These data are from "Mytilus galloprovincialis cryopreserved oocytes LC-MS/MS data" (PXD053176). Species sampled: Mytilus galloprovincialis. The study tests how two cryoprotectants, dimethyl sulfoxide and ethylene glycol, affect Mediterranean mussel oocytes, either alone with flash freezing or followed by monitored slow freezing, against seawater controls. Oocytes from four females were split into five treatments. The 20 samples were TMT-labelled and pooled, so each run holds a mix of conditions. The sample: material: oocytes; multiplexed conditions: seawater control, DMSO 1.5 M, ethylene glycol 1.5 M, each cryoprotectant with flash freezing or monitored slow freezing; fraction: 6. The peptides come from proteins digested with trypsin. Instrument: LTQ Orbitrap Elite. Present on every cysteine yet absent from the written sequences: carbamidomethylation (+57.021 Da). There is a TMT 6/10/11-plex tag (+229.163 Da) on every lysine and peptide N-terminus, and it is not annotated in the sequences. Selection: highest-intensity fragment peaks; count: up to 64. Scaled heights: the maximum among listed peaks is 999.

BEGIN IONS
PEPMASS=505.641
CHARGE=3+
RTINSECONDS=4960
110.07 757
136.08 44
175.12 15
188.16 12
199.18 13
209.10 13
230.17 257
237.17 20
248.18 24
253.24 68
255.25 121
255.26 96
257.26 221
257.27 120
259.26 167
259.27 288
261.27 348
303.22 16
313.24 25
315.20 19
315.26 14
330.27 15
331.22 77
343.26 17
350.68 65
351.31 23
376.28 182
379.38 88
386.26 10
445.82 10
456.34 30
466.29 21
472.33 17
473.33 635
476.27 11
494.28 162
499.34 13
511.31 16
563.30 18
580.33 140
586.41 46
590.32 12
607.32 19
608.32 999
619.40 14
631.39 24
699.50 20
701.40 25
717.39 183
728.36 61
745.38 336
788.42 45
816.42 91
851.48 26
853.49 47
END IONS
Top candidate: TYNHALIPK [0.99]
Modifications: only the fixed ones | Molecular formula: C65[13C]8H117N15[15N]2O17 | Calculated monoisotopic mass: 1513.9022 Da | Intensity explained: 66% | Backbone bonds with an ion: 8 of 8 | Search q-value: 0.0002 | Protein's organism: Mytilus galloprovincialis
Peak assignments: 376.28 (y1); 473.33 (y2); 237.17 (y2^2); 586.41 (y3); 699.50 (y4); 331.22 (b1); 494.28 (b2); 608.32 (b3); 745.38 (b4); 816.42 (b5); 476.27 (b2-18); 590.32 (b3-18); 728.36 (b4-17); 303.22 (a1); 466.29 (a2); 580.33 (a3); 717.39 (a4); 209.10 (int. HA); 110.07 (imm(H)); 136.08 (imm(Y)); 230.17 (cleaved tag)